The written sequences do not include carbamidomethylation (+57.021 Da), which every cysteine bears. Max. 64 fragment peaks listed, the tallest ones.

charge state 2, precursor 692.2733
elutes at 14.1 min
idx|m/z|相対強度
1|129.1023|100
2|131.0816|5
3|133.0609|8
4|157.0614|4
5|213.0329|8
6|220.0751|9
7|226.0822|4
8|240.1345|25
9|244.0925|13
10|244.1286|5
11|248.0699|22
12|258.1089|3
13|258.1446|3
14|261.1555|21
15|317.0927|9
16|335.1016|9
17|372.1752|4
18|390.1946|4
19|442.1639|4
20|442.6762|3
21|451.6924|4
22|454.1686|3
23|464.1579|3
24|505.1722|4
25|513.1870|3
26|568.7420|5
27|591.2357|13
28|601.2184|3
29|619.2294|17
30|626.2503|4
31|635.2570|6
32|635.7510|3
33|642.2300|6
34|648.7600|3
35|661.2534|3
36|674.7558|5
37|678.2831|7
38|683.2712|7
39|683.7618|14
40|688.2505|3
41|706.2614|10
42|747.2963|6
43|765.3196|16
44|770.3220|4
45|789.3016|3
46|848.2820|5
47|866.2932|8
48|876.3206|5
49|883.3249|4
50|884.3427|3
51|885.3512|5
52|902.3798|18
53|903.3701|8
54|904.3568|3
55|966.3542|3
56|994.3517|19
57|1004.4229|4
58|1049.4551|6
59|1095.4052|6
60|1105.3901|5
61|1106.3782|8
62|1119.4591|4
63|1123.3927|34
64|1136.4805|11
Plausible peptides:
* SCSFHSCQQ(deam)KN (near certain)
Modified residues: deamidation on Q9
Molecular formula: C54H82N18O21S2
Mass error: -1.7 ppm
Explained intensity: 57%
Cleavages seen: 10 of 10
Neutral mass: 1382.532 Da
Peaks accounted for: 133.0609 [y1+], 261.1555 [y2+], 390.1946 [y3+], 678.2831 [y5+], 765.3196 [y6+], 902.3798 [y7+], 451.6924 [y7++], 1049.4551 [y8+], 1136.4805 [y9+], 568.7420 [y9++], 648.7600 [y10++], 248.0699 [b2+], 335.1016 [b3+], 619.2294 [b5+], 706.2614 [b6+], 866.2932 [b7+], 994.3517 [b8+], 1123.3927 [b9+], 626.2503 [b10++], 244.1286 [y2-NH3+], 885.3512 [y7-NH3+], 1119.4591 [y9-NH3+], 317.0927 [b3-H2O+], 464.1579 [b4-H2O+], 601.2184 [b5-H2O+], 688.2505 [b6-H2O+], 848.2820 [b7-H2O+], 1105.3901 [b9-H2O+], 220.0751 [a2+], 591.2357 [a5+], 966.3542 [a8+], 1095.4052 [a9+], 683.2712 [precursor-H2O++], 683.7618 [precursor-NH3++], 258.1089 [internal QQ(deam)], 258.1446 [internal Q(deam)K], 505.1722 [internal SCQQ(deam)], 513.1870 [internal HSCQ]

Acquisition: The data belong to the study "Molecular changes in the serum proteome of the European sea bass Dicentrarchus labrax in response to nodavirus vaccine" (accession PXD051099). Source species: Dicentrarchus labrax. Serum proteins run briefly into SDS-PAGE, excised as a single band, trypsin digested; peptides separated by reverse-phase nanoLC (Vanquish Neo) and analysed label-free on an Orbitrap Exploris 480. Conditions of this sample: material: blood serum. For digestion, trypsin was used. Recorded on Orbitrap Exploris 480.